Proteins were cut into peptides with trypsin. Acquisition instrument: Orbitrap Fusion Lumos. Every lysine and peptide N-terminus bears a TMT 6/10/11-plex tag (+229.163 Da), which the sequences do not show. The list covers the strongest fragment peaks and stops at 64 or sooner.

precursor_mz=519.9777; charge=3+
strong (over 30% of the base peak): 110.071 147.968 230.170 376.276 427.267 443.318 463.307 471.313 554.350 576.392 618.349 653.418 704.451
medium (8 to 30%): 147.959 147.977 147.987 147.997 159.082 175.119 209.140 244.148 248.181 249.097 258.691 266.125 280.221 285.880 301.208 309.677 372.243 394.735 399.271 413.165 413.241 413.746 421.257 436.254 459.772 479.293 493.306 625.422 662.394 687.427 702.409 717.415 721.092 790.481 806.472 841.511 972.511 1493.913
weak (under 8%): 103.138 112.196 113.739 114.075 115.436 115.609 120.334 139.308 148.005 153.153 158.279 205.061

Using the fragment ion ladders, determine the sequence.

The precursor ion at m/z 519.9777 carries charge 3+, so its neutral mass is 1556.911 Da.

y series, C-terminal residue first, counted from water plus a proton (19.018):
y1 376.276: +357.258 = K(+229.16)
y2 463.307: +87.031 = S
y3 576.392: +113.085 = L/I
y4 704.451: +128.059 = Q
y5 841.511: +137.060 = H
From the last y ion to the whole peptide (MH+): 716.41 = a gap, not read here

With a proton (1.007) as the starting point, the b ladder from the N-terminus reads:
b1 301.208: +300.201 = A with the terminal +229.16
b2 372.243: +71.035 = A
b3 471.313: +99.070 = V
b4 618.349: +147.036 = M(+15.99)
b5 717.415: +99.066 = V

Peptide matched to the spectrum: AAVM(+15.99)VHQLSK, computed mass 1556.911 Da. The masses do not tell L from I, so that choice is not read from the ladders.

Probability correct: 0.99
Fragment annotation:
110.071 H immonium
230.170 intact tag
266.125 HQ internal
301.208 b1
372.243 b2
376.276 y1
421.257 y5 2+
443.318 a3
463.307 y2
471.313 b3
554.350 b4-CH4SO
576.392 y3
618.349 b4
653.418 b5-CH4SO
687.427 y4-NH3
704.451 y4
717.415 b5
790.481 b6-CH4SO
841.511 y5